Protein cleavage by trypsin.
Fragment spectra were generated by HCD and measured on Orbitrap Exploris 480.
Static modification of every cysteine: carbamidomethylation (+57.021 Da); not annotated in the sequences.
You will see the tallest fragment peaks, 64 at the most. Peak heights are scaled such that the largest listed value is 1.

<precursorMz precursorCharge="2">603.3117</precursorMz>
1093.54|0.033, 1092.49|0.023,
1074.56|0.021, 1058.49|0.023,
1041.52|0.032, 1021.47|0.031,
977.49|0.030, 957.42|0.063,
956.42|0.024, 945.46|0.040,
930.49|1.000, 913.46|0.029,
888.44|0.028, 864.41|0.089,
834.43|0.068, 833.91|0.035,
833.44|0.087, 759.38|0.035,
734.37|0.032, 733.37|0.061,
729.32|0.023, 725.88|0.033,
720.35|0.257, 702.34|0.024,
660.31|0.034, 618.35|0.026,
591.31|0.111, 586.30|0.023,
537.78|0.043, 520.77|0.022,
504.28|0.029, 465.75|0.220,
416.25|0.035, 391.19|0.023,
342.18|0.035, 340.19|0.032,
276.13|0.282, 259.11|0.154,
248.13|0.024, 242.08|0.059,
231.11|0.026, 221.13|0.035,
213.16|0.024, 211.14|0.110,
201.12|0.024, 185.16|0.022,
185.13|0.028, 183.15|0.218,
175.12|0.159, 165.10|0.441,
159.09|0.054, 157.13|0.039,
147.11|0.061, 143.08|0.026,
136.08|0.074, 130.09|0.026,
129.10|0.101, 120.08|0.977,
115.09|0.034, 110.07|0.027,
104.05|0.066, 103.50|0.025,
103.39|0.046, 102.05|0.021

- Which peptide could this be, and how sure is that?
  FQPIESLTDR, probability 99%

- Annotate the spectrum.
  102.05 -> E immonium, 120.08 -> F immonium, 175.12 -> y(1), 183.15 -> int PI-CO, 201.12 -> int SL, 211.14 -> int PI, 259.11 -> b(2)-NH3, 276.13 -> b(2), 391.19 -> y(3), 465.75 -> y(8)²⁺, 520.77 -> y(9)-H2O²⁺, 591.31 -> y(5), 702.34 -> b(6), 720.35 -> y(6), 833.44 -> y(7), 913.46 -> y(8)-NH3, 930.49 -> y(8), 1041.52 -> y(9)-NH3